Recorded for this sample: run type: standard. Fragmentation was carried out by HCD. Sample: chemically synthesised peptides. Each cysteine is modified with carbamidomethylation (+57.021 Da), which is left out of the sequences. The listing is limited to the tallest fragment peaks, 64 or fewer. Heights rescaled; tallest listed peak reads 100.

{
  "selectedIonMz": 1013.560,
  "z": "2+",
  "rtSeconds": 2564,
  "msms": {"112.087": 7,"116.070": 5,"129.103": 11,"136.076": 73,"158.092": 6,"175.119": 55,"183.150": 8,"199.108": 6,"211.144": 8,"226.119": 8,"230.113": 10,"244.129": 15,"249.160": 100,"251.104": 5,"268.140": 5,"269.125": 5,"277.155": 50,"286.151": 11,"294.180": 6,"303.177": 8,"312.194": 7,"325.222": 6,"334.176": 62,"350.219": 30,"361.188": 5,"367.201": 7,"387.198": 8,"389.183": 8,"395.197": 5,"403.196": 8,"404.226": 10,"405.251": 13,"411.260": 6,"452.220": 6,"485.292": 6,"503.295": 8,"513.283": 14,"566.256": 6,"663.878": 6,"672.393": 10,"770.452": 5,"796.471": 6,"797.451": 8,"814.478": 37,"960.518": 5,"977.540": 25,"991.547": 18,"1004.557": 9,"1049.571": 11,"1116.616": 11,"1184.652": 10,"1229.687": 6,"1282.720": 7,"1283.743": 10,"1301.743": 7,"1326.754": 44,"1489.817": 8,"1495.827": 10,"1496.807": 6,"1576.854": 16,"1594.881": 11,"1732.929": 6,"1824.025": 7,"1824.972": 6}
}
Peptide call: YIGVSYPLRYPTIVTQR [high]
PTMs: none
Formula: C95H148N24O25
Calculated monoisotopic mass: 2025.1047 Da
Ions assigned: 112.09 -> imm R-NH3 | 136.08 -> imm Y | 158.09 -> y1-NH3 | 175.12 -> y1 | 183.15 -> internal-PL-CO | 199.11 -> internal-PT | 211.14 -> internal-PL | 226.12 -> internal-GVS-H2O | 230.11 -> internal-TQ | 244.13 -> internal-GVS | 249.16 -> a2 | 251.10 -> internal-SY | 277.16 -> b2 | 286.15 -> y2-NH3 | 294.18 -> internal-PTI-H2O | 303.18 -> y2 | 312.19 -> internal-PTI | 334.18 -> b3 | 387.20 -> y3-NH3 | 404.23 -> y3 | 411.26 -> internal-PTIV | 503.30 -> y4 | 663.88 -> y11-NH3++ | 672.39 -> y11++ | 796.47 -> y7-H2O | 814.48 -> y7 | 960.52 -> y8-NH3 | 977.54 -> y8 | 1004.56 -> precursor-H2O++ | 1049.57 -> b9 | 1116.62 -> y9-NH3 | 1326.75 -> y11-NH3 | 1489.82 -> y12-NH3 | 1576.85 -> y13-NH3 | 1732.93 -> y15-NH3